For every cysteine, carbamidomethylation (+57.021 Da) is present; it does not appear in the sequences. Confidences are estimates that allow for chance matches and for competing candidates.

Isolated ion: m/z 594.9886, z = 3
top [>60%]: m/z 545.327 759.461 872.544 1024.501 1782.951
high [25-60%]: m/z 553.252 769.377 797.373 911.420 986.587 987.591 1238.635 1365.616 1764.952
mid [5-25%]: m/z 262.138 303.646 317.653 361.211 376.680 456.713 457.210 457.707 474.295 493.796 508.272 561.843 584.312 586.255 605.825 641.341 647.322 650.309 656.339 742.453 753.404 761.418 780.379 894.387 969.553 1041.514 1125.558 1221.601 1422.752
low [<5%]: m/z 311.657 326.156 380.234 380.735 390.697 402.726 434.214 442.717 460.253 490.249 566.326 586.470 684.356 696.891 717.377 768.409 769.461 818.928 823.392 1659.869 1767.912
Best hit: MIHGNPFNLK[hydroxyisobutyryl]ALVDK
P(correct): 0.90
Monoisotopic mass: 1781.9498 Da | Error: -3.3 ppm | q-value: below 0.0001 | From protein: Glycine N-acyltransferase (Glyat, Q91XE0) | Species: Mus musculus | Observed mass: 1781.944 Da | Order taken from the database: M1-N5
Ions assigned:
262.138 y2
361.211 y3
474.295 y4
545.327 y5
759.461 y6
380.234 y6 2+
872.544 y7
986.587 y8
493.796 y8 2+
553.252 b5
650.309 b6
797.373 b7
911.420 b8
1024.501 b9
1238.635 b10
1422.752 b12
761.418 b13 2+
818.928 b14 2+
969.553 y8-NH3
894.387 b8-NH3
1221.601 b10-NH3
769.377 a7
1782.951 parent

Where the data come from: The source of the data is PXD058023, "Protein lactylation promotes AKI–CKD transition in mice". Material from Mus musculus was analysed. Sample details: material: kidney. Proteolytic enzyme: trypsin. Mass spectrometer used: timsTOF Pro. Where isotope peaks gave a fragment's charge, it was converted to its singly charged m/z.